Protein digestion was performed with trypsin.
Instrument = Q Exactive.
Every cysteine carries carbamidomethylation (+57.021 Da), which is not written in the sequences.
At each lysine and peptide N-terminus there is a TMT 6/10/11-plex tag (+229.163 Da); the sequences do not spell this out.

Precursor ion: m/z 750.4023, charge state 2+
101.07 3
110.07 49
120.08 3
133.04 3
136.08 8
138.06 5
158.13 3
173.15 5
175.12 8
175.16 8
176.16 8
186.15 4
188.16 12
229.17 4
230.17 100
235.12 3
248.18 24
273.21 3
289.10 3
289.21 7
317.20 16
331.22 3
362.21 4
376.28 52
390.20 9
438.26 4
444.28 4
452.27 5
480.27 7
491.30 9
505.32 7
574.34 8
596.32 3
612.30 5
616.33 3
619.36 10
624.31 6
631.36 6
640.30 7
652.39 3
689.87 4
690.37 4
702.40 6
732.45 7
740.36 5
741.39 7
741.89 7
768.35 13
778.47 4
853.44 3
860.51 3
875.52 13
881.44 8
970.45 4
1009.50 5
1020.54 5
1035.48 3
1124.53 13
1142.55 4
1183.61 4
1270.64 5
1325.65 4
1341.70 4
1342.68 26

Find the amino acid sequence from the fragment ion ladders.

Precursor (2+) at m/z 750.4023: neutral mass 1498.790 Da.

y ions in order from the C-terminus, measured from water plus a proton (19.018):
y1 376.28: +357.26 = K(+229.16)
y2 491.30: +115.02 = D
y3 619.36: +128.06 = Q
y4 732.45: +113.09 = L/I
y5 860.51: +128.06 = Q
y6 1020.54: +160.03 = C(+57.02)
y7 1183.61: +163.07 = Y
Delta mass, final y ion to intact peptide (MH+): 316.19 = S with the terminal +229.16

b series, N-terminal residue first, counted from a proton (1.007):
b1 317.20: +316.19 = S with the terminal +229.16
b2 480.27: +163.07 = Y
b3 640.30: +160.03 = C(+57.02)
b4 768.35: +128.05 = Q
b5 881.44: +113.09 = L/I
b6 1009.50: +128.06 = Q
b7 1124.53: +115.03 = D
What is left from the last b ion to MH+ less water: 357.26 = K(+229.16)

The peptide SYCQLQDK is the match, with a theoretical mass of 1498.786 Da. These steps cannot tell L from I.

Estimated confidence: 0.99
Assignments:
230.17	whole tag
376.28	y(1)
317.20	b(1)
768.35	b(4)
1124.53	b(7)
619.36	y(3)
491.30	y(2)
136.08	Imm-Y
881.44	b(5)
640.30	b(3)
480.27	b(2)
732.45	y(4)
289.21	a(1)
741.89	precursor-NH3++
741.39	precursor-H2O++
452.27	a(2)
1020.54	y(6)
612.30	a(3)
1009.50	b(6)
740.36	a(4)
1183.61	y(7)
133.04	Imm-C(cam)
860.51	y(5)
853.44	a(5)
101.07	Imm-Q